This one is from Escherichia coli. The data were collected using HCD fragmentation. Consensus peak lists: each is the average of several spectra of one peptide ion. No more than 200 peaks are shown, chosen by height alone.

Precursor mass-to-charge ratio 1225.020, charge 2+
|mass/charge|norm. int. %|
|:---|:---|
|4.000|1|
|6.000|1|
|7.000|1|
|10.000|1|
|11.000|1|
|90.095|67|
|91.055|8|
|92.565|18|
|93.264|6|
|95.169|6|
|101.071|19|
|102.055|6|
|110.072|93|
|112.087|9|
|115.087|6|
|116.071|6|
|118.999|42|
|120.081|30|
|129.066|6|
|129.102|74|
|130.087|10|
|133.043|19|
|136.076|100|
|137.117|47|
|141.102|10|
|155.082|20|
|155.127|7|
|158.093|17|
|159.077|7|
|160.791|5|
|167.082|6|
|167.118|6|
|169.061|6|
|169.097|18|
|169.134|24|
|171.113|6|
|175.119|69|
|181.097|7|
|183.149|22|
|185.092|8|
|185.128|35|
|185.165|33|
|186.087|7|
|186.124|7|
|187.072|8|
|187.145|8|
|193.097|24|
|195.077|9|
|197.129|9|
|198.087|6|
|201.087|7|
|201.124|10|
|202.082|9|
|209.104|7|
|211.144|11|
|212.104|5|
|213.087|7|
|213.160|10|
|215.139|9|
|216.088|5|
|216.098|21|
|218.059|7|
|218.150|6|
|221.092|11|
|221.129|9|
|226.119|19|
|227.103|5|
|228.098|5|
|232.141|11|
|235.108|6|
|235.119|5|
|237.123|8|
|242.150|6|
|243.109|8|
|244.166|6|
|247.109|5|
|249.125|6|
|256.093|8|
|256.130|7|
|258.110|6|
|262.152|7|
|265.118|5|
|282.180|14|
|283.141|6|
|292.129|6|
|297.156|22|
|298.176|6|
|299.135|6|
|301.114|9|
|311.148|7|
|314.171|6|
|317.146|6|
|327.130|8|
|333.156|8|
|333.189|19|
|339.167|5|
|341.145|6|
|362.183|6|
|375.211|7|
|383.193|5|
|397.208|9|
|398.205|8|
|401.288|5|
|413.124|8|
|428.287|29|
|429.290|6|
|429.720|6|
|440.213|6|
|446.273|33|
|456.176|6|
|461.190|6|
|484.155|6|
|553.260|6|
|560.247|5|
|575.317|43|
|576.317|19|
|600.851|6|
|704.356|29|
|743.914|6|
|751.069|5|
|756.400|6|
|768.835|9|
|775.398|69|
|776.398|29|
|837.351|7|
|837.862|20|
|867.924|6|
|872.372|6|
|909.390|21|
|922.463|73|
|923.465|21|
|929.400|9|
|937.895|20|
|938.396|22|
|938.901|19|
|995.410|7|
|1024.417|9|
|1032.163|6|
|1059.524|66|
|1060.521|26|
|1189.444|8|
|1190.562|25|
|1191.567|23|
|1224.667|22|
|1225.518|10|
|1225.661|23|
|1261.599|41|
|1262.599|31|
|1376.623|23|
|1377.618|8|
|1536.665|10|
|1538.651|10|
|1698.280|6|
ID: VLSCGN(deam)GGSHC(cam)DAMHFAEELTGR
Assignment confidence: near certain, 99%
Elemental formula: C99H153N31O36S3
Bond coverage: 16 of 22
Protein: Phosphoheptose isomerase (gmhA, P63224)
Residues: 47-69
Taxon: Escherichia coli
Stretches of unproven order: V1-L2, S3-G5, N6-G7, G8-H10
Ions assigned: 110.072 = immonium H; 922.463 = y8; 175.119 = y1; 775.398 = y7; 1059.524 = y9; 575.317 = y5; 1261.599 = y11; 185.165 = a2; 446.273 = y4; 1262.599 = y11 iso1; 120.081 = immonium F; 776.398 = y7 iso1; 704.356 = y6; 1060.521 = y9 iso1; 1190.562 = y10; 1376.623 = y12; 1191.567 = y10 iso1; 923.465 = y8 iso1; 909.390 = y16++; 333.189 = y3; 576.317 = y5 iso1; 133.043 = immonium C(cam); 158.093 = y1-NH3; 282.180 = b3-H2O; 232.141 = y2; 213.160 = b2; 1536.665 = y13; 201.124 = internal LS; 112.087 = immonium R-NH3; 197.129 = internal LT-H2O; 215.139 = internal LT; 202.082 = internal GGS; 768.835 = y13++; 187.145 = internal LT-CO; 1377.618 = y12 iso1; 187.072 = internal DA; 413.124 = internal HC(cam)D; 995.410 = y18++; 159.077 = internal TG; 201.087 = internal AE; 102.055 = immonium E; 872.372 = y15-NH3++; 484.155 = internal HC(cam)DA